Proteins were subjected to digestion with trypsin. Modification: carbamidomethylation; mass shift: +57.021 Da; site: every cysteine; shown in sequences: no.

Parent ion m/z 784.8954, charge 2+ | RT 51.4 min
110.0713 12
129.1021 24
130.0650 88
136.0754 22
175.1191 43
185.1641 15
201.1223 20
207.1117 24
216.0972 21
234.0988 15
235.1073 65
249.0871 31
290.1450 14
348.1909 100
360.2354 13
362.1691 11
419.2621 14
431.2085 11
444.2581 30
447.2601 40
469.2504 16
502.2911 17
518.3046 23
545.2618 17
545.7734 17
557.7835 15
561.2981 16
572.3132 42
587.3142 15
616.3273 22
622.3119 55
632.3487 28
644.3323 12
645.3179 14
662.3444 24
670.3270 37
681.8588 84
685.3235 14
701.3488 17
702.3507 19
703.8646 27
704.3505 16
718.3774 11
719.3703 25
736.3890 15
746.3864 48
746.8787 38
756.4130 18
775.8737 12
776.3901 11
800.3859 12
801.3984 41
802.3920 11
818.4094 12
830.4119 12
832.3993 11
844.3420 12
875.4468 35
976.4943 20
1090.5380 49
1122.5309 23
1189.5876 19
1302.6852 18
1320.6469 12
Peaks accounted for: no ion series assigned
Candidate: not identified
Precursor neutral mass: 1567.776 Da